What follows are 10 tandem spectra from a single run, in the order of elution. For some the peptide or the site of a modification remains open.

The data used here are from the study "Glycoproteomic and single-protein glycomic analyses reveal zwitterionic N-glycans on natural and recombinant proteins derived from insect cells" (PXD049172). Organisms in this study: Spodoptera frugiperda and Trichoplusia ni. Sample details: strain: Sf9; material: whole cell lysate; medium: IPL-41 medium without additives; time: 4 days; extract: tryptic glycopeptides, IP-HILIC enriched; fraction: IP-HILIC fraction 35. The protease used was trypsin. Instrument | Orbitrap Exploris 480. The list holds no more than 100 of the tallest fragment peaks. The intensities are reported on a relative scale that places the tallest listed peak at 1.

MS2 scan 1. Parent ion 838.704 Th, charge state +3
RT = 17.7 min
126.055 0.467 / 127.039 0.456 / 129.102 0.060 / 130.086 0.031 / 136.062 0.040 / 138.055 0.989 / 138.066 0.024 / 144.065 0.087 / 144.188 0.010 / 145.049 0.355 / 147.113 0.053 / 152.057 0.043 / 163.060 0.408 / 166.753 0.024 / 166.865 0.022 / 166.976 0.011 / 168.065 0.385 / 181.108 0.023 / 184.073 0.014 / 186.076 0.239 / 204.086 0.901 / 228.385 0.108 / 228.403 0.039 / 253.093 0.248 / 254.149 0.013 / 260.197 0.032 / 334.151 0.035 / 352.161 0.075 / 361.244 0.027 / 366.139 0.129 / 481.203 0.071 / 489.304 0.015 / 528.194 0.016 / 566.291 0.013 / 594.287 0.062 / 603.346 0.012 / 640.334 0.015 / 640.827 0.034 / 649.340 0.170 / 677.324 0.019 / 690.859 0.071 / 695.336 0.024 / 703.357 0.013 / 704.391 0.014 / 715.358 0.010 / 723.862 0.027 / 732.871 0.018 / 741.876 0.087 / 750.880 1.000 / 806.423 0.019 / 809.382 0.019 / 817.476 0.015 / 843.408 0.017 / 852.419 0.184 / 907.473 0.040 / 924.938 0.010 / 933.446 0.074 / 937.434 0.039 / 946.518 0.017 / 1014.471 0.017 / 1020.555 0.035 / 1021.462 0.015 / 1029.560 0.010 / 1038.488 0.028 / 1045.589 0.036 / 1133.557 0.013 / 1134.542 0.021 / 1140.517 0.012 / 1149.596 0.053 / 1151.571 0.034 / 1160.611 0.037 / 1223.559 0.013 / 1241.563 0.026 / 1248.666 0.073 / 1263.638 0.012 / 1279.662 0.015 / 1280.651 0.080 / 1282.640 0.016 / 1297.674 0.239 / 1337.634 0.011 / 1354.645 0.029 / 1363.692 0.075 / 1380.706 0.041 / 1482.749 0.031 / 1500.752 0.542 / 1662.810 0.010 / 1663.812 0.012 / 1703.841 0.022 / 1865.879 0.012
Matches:
* HDVELTN(+1216.42)QTLK	90%
Peak annotations:
  750.880 Y1++
  138.055 oxonium HexNAc fragment
  204.086 oxonium HexNAc
  1500.752 Y1
  168.065 oxonium HexNAc-2H2O
  253.093 b2
  186.076 oxonium HexNAc-H2O
  1297.674 Y0
  852.419 Y2++
  649.340 Y0++
  366.139 oxonium HexHexNAc
  144.065 oxonium HexNAc fragment
  352.161 b3
  933.446 Y3++
  481.203 b4
  594.287 b5
  129.102 y1-H2O
  147.113 y1
  937.434 b8
  1160.611 y10
  1045.589 y9
  334.151 b3-H2O
  1151.571 b10
  260.197 y2
  130.086 y1-NH3
  1038.488 b9
  361.244 y3
  695.336 b6
  1703.841 Y2
  1134.542 b10-NH3
  809.382 b7
  677.324 b6-H2O
  1014.471 Y4++
  946.518 y8
  528.194 oxonium Hex2HexNAc
  1021.462 b9-NH3
  817.476 y7
  489.304 y4
  704.391 y6
  1133.557 b10-H2O
  566.291 a5
  1865.879 Y3
  603.346 y5

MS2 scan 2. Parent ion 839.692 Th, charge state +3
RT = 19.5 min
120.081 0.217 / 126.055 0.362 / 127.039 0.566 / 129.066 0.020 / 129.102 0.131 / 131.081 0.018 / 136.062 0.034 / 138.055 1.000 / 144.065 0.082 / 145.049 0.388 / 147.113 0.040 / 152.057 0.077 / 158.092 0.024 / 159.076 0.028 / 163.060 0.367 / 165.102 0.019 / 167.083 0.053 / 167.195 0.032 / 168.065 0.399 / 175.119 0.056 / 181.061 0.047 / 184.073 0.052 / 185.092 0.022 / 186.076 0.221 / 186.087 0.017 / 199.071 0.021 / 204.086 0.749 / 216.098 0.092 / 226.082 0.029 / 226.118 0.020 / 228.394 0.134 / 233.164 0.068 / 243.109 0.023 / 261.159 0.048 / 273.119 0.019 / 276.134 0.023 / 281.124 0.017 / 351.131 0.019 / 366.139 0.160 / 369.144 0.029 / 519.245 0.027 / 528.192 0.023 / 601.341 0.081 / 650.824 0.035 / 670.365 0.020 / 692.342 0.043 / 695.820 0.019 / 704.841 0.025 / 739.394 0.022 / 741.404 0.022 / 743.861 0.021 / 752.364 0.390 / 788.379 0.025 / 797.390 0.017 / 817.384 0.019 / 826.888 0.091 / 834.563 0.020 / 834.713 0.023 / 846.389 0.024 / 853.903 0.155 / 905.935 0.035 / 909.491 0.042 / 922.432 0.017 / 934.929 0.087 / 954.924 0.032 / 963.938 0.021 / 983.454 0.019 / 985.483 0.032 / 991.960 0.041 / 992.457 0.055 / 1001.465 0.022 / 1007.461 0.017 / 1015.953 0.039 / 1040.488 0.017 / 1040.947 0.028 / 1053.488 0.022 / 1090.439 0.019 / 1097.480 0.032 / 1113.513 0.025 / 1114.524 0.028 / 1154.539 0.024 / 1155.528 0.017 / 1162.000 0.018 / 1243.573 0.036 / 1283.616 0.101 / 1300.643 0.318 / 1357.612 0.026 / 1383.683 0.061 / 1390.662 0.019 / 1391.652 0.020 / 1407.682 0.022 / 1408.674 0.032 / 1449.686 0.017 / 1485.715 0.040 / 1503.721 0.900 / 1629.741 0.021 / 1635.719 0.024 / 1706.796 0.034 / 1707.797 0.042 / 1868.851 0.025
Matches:
* LFEEYEN(+1216.42)KTK	90%
Peak annotations:
  138.055 oxonium HexNAc fragment
  1503.721 Y1
  204.086 oxonium HexNAc
  168.065 oxonium HexNAc-2H2O
  752.364 Y1++
  1300.643 Y0
  186.076 oxonium HexNAc-H2O
  120.081 imm(F)
  366.139 oxonium HexHexNAc
  853.903 Y2++
  129.102 y1-H2O
  934.929 Y3++
  144.065 oxonium HexNAc fragment
  233.164 a2
  261.159 b2
  1707.797 Y2 M+1
  147.113 y1
  1015.953 Y4++
  650.824 Y0++
  1706.796 Y2
  519.245 b4
  1868.851 Y3
  1154.539 b9
  528.192 oxonium Hex2HexNAc
  1053.488 b8
  1040.488 y8

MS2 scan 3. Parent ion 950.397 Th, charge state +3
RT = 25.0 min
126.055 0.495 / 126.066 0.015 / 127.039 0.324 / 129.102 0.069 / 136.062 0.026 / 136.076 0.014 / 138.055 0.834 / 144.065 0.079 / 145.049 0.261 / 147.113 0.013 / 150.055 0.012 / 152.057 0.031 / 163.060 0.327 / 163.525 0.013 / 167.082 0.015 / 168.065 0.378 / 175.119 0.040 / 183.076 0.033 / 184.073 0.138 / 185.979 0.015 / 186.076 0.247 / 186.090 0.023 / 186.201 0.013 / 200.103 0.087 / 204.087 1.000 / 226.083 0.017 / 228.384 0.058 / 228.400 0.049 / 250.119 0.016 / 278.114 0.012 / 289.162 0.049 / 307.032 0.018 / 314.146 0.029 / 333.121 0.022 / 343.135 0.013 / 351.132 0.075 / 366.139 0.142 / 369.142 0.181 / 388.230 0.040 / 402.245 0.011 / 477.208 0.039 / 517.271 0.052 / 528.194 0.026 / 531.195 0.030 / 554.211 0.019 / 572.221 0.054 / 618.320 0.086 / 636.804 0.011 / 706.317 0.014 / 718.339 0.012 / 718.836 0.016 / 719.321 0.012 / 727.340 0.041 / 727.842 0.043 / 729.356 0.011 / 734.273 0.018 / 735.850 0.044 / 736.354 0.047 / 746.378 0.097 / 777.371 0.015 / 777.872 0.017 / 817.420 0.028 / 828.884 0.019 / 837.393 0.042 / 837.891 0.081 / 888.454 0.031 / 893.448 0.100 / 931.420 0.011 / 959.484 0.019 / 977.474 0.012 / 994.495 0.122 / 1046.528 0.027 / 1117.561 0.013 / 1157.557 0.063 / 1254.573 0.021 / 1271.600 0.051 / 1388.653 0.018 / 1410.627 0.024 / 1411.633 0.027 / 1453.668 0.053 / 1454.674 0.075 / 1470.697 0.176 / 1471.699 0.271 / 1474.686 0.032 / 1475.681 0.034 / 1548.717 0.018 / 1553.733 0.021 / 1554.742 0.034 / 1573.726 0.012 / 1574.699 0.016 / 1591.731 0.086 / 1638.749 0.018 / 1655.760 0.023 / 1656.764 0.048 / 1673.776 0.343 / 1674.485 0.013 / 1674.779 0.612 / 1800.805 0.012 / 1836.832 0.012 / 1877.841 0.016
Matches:
* AQN(+1378.48)YTFQTEVNR	90%
Peak annotations:
  204.087 oxonium HexNAc
  138.055 oxonium HexNAc fragment
  1674.779 Y1 M+1
  168.065 oxonium HexNAc-2H2O
  1673.776 Y1
  1471.699 Y0 M+1
  186.076 oxonium HexNAc-H2O
  1470.697 Y0
  366.139 oxonium HexHexNAc
  994.495 y8
  893.448 y7
  746.378 y6
  200.103 b2
  618.320 y5
  837.891 Y1++ M+1
  144.065 oxonium HexNAc fragment
  1157.557 y9
  517.271 y4
  1271.600 y10
  289.162 y2
  736.354 Y0++ M+1
  735.850 Y0++
  837.393 Y1++
  388.230 y3
  175.119 y1
  477.208 b4
  183.076 b2-NH3
  314.146 b3
  528.194 oxonium Hex2HexNAc
  1254.573 y10-NH3
  250.119 int. NY-CO
  136.076 imm(Y)
  977.474 y8-NH3
  278.114 int. NY
  729.356 y6-NH3

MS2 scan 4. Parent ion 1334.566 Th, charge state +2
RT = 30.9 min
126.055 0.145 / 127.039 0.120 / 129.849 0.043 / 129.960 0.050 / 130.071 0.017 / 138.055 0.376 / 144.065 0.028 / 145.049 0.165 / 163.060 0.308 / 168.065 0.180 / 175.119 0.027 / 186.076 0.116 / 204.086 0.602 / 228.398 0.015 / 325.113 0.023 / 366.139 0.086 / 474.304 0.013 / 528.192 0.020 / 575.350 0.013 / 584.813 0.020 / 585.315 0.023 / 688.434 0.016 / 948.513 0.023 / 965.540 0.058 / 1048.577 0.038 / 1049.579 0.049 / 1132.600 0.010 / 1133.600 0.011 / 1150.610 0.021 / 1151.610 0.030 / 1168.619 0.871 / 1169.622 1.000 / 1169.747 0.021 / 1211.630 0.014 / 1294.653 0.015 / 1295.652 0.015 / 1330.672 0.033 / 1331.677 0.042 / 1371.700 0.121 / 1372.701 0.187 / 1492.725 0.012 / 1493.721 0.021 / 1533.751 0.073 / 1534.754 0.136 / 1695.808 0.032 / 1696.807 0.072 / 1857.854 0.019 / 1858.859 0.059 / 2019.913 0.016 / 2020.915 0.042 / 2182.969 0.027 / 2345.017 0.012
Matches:
* YN(+1702.58)ITTVVR	90%
Peak annotations:
  1169.622 Y1 M+1
  1168.619 Y1
  204.086 oxonium HexNAc
  138.055 oxonium HexNAc fragment
  1372.701 Y2 M+1
  168.065 oxonium HexNAc-2H2O
  1371.700 Y2
  186.076 oxonium HexNAc-H2O
  366.139 oxonium HexHexNAc
  1533.751 Y3
  965.540 Y0
  1695.808 Y4
  144.065 oxonium HexNAc fragment
  175.119 y1
  585.315 Y1++ M+1
  528.192 oxonium Hex2HexNAc
  584.813 Y1++
  1857.854 Y5
  688.434 y6
  575.350 y5
  474.304 y4

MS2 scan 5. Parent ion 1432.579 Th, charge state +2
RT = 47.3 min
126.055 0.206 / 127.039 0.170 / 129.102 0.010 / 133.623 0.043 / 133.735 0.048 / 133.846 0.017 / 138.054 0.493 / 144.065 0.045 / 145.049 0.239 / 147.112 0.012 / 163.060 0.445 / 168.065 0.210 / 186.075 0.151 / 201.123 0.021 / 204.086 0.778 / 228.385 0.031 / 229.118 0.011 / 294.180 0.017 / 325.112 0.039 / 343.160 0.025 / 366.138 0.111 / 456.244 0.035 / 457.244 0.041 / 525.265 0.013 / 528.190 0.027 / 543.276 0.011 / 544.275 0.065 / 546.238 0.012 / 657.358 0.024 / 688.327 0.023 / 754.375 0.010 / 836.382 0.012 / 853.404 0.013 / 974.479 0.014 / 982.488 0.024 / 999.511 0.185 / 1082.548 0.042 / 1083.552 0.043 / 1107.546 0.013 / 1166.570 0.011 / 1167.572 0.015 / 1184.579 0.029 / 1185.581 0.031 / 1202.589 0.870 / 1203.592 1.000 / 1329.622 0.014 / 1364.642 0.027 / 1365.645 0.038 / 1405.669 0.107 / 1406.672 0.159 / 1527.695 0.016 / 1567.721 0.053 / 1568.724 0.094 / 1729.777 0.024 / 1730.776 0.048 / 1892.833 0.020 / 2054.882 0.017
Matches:
* DIN(+1864.63)LSYFK	90%
Peak annotations:
  1203.592 Y1 M+1
  1202.589 Y1
  204.086 oxonium HexNAc
  138.054 oxonium HexNAc fragment
  168.065 oxonium HexNAc-2H2O
  999.511 Y0
  1406.672 Y2 M+1
  186.075 oxonium HexNAc-H2O
  366.138 oxonium HexHexNAc
  1405.669 Y2
  1568.724 Y3 M+1
  544.275 y4
  1567.721 Y3
  1730.776 Y4 M+1
  144.065 oxonium HexNAc fragment
  457.244 y3
  456.244 b4
  528.190 oxonium Hex2HexNAc
  343.160 b3
  1729.777 Y4
  657.358 y5
  688.327 b6-H2O
  201.123 a2
  294.180 y2
  525.265 b5-H2O
  853.404 b7
  147.112 y1
  836.382 b7-NH3
  543.276 b5
  229.118 b2
  754.375 y6-NH3
  129.102 y1-H2O

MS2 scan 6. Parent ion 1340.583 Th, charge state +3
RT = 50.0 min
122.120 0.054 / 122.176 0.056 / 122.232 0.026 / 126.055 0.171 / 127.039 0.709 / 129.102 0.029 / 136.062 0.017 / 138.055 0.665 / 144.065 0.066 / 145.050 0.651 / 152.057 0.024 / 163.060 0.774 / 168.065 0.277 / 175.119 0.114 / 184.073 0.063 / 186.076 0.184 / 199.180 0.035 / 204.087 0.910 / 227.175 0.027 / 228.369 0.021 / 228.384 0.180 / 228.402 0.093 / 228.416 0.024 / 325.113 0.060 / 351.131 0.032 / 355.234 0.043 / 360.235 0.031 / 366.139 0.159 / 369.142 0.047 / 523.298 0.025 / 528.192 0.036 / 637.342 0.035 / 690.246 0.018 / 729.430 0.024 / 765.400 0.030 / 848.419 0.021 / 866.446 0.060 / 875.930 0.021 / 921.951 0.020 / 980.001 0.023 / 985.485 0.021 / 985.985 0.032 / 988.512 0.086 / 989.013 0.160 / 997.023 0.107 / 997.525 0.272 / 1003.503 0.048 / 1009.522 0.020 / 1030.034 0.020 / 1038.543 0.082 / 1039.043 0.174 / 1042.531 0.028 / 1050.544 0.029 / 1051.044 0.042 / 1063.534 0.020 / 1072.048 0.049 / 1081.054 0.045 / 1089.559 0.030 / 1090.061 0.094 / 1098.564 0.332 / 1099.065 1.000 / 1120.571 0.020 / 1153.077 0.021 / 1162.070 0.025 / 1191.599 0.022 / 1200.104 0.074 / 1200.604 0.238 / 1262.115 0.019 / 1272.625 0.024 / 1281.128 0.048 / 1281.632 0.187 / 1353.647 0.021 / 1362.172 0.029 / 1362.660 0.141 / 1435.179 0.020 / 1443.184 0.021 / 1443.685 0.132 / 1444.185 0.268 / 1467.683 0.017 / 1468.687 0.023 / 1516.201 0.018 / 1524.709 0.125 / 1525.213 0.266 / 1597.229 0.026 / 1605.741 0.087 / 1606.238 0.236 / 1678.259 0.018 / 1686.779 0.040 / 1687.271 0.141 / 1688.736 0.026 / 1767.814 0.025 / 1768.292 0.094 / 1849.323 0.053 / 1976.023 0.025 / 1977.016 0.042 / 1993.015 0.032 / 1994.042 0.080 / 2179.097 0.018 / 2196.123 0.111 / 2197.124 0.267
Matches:
* LLQFNLFN(+2026.69)HTQNYGKR	90%
Peak annotations:
  204.087 oxonium HexNAc
  138.055 oxonium HexNAc fragment
  1098.564 Y1++
  168.065 oxonium HexNAc-2H2O
  2197.124 Y1 M+1
  186.076 oxonium HexNAc-H2O
  366.139 oxonium HexHexNAc
  175.119 y1
  2196.123 Y1
  997.023 Y0++
  1200.104 Y2++
  144.065 oxonium HexNAc fragment
  866.446 y7
  1281.128 Y3++
  1003.503 y8
  355.234 b3
  528.192 oxonium Hex2HexNAc
  199.180 a2
  637.342 y5
  360.235 y3
  765.400 y6
  227.175 b2
  523.298 y4
  729.430 b6
  1443.184 Y5++

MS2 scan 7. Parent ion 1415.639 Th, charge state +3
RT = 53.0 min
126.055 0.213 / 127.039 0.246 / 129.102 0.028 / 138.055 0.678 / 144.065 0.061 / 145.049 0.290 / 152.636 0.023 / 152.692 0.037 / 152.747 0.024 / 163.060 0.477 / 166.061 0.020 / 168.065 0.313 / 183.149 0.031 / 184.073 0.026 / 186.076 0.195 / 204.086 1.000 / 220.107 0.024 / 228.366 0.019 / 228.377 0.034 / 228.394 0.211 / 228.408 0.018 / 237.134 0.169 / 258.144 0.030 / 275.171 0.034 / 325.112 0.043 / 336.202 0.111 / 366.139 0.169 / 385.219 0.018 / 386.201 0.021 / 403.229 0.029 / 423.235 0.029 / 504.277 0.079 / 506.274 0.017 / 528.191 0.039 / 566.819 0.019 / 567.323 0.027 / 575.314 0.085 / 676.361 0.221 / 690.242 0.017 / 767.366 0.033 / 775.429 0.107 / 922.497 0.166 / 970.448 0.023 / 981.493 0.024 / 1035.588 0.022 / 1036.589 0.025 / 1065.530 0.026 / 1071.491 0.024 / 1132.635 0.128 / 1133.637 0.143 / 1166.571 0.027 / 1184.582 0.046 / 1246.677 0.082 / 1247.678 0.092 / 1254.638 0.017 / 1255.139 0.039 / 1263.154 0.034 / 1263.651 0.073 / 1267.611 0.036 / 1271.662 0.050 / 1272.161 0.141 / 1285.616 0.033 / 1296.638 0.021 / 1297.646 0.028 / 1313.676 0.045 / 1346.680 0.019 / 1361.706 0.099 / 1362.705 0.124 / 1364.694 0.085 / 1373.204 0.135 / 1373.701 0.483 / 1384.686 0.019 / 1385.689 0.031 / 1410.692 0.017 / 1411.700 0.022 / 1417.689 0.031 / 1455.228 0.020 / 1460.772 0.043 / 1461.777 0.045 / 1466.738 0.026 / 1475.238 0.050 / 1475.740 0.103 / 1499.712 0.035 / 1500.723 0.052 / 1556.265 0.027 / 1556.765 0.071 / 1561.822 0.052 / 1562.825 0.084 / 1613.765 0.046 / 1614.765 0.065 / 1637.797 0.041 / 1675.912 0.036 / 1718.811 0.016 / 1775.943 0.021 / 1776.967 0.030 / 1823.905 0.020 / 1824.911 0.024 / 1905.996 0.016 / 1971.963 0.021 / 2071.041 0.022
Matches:
* VHVSTN(+1702.58)ETLTVDNPIFVTATQQK	90%
Peak annotations:
  204.086 oxonium HexNAc
  138.055 oxonium HexNAc fragment
  168.065 oxonium HexNAc-2H2O
  676.361 y6
  186.076 oxonium HexNAc-H2O
  237.134 b2
  366.139 oxonium HexHexNAc
  922.497 y8
  1133.637 y10 M+1
  1272.161 Y0++ M+1
  1373.204 Y1++
  1132.635 y10
  1362.705 y12 M+1
  336.202 b3
  775.429 y7
  1361.706 y12
  1247.678 y11 M+1
  575.314 y5
  1562.825 y14 M+1
  1246.677 y11
  504.277 y4
  144.065 oxonium HexNAc fragment
  1561.822 y14
  1271.662 Y0++
  1461.777 y13 M+1
  1460.772 y13
  528.191 oxonium Hex2HexNAc
  275.171 y2
  767.366 b7
  258.144 y2-NH3
  403.229 y3
  423.235 b4
  1297.646 b12 M+1
  129.102 y1-H2O
  1036.589 y9 M+1
  981.493 b9
  1411.700 b13 M+1
  1035.588 y9
  1296.638 b12
  386.201 y3-NH3
  1775.943 y16
  566.819 y10++
  385.219 y3-H2O
  1410.692 b13
  506.274 b5-H2O

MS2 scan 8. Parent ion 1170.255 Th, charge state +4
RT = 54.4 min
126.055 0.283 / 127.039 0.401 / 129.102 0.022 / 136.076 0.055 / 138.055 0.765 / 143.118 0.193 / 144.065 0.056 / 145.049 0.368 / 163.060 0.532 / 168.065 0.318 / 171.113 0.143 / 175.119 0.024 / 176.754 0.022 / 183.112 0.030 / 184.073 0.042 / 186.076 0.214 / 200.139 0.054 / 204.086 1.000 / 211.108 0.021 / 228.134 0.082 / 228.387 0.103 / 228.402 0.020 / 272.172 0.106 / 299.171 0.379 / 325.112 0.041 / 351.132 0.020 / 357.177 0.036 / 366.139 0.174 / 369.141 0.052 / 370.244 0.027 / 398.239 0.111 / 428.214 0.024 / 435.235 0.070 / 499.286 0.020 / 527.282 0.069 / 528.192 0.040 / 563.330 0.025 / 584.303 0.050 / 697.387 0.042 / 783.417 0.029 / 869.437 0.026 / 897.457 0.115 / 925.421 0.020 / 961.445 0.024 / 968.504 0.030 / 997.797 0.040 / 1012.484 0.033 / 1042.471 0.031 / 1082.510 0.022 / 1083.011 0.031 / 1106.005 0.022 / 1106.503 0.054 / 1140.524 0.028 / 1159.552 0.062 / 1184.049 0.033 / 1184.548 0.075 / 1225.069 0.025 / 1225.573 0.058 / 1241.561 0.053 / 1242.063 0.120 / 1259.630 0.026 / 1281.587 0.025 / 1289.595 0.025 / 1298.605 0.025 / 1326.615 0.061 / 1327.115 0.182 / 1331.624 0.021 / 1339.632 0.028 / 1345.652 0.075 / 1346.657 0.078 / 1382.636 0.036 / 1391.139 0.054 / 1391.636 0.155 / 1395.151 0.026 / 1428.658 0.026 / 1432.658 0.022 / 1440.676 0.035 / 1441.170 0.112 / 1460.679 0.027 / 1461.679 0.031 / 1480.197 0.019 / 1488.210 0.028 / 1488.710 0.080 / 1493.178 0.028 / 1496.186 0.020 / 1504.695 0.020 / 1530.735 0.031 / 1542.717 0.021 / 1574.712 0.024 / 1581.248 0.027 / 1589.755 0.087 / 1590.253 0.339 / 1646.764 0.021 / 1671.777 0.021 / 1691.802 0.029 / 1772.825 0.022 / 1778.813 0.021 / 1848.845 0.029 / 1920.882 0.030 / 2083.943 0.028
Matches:
* AVQVEGIDGVQYAAN(+1702.58)DSVFDNGYKYPR	90%
Peak annotations:
  204.086 oxonium HexNAc
  138.055 oxonium HexNAc fragment
  299.171 b3
  168.065 oxonium HexNAc-2H2O
  186.076 oxonium HexNAc-H2O
  143.118 a2
  366.139 oxonium HexHexNAc
  171.113 b2
  897.457 y7
  398.239 b4
  272.172 y2
  1589.755 Y1++
  228.134 int. VQ
  1488.710 Y0++ M+1
  1346.657 y11 M+1
  1345.652 y11
  435.235 y3
  527.282 b5
  1159.552 y9
  1225.573 y22++ M+1
  144.065 oxonium HexNAc fragment
  136.076 imm(Y)
  200.139 int. VQ-CO
  584.303 b6
  697.387 b7
  528.192 oxonium Hex2HexNAc
  357.177 int. QVE
  1012.484 y8
  1083.011 y19++ M+1
  1461.679 y12 M+1
  968.504 b10
  783.417 y6
  1488.210 Y0++
  370.244 a4
  1460.679 y12
  869.437 b9
  1259.630 b12
  563.330 y4
  1289.595 y23++
  1225.069 y22++
  175.119 y1
  1574.712 y13
  1082.510 y19++
  499.286 a5

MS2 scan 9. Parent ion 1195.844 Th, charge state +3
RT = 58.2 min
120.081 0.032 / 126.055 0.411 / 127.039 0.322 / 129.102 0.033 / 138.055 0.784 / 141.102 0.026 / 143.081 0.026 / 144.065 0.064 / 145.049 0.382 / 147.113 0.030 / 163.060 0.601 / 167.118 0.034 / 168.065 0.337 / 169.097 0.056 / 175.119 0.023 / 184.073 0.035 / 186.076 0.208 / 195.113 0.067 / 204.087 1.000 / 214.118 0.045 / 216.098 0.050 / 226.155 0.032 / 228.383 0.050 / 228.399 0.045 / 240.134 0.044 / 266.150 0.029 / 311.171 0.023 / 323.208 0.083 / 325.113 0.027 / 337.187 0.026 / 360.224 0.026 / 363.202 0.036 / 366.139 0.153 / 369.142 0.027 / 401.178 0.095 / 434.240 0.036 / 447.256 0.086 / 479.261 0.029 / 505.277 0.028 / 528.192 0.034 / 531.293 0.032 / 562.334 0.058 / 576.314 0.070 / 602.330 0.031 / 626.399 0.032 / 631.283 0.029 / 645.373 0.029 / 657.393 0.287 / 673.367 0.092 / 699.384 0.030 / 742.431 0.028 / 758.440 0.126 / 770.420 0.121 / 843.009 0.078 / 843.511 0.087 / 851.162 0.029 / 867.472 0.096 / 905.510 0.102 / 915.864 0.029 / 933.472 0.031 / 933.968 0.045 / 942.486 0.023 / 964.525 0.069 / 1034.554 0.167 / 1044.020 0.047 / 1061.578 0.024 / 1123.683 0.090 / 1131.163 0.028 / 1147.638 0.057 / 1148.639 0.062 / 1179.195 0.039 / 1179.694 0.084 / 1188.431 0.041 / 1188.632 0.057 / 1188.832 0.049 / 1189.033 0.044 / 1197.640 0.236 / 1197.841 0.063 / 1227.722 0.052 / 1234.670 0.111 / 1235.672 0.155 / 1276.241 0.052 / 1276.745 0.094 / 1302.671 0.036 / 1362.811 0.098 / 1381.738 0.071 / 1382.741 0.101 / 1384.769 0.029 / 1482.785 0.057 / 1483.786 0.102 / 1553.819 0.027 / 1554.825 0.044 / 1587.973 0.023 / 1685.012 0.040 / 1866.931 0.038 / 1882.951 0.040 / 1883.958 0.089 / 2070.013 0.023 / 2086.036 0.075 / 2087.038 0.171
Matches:
* NTN(+1702.58)ATFSIEFTPISNVK	90%
Peak annotations:
  204.087 oxonium HexNAc
  138.055 oxonium HexNAc fragment
  168.065 oxonium HexNAc-2H2O
  657.393 y6
  186.076 oxonium HexNAc-H2O
  2087.038 Y1 M+1
  1034.554 y9
  1235.672 y11 M+1
  366.139 oxonium HexHexNAc
  758.440 y7
  1234.670 y11
  905.510 y8
  1382.741 y12 M+1
  401.178 b4
  1883.958 Y0 M+1
  447.256 y4
  2086.036 Y1
  1381.738 y12
  144.065 oxonium HexNAc fragment
  1148.639 y10 M+1
  1147.638 y10
  1482.785 y13
  216.098 b2
  214.118 int. NV
  1554.825 y14 M+1
  1882.951 Y0
  528.192 oxonium Hex2HexNAc
  129.102 y1-H2O
  120.081 imm(F)
  147.113 y1
  631.283 b6-H2O
  1553.819 y14
  360.224 y3

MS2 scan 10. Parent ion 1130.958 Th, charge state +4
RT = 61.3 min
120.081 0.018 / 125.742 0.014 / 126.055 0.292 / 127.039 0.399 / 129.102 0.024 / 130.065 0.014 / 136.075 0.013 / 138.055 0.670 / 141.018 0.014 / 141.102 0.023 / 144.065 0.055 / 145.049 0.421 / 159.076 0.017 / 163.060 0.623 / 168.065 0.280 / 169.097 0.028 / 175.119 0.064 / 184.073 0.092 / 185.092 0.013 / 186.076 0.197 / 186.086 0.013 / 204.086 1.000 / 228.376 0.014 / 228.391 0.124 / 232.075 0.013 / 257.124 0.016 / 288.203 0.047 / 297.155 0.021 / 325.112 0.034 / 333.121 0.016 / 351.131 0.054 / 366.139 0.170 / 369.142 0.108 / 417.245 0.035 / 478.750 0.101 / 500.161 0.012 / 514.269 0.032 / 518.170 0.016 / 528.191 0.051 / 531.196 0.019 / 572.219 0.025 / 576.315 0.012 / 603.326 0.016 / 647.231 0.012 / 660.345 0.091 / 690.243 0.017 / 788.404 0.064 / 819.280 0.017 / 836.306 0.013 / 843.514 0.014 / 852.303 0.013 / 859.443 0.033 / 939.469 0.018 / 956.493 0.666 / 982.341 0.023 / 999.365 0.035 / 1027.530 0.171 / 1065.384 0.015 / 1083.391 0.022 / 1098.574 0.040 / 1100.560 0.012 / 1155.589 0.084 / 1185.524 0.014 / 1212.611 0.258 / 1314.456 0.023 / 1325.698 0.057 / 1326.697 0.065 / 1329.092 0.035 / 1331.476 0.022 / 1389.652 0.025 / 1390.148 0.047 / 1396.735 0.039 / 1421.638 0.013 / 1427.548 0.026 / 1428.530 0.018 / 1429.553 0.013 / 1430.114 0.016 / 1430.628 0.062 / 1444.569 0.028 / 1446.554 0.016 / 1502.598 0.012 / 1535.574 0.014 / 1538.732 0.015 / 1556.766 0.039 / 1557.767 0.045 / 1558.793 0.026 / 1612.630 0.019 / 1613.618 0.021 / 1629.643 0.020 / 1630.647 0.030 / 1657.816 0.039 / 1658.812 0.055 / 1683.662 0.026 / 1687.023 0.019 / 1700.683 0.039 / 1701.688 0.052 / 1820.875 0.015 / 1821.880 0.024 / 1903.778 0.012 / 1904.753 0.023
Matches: none found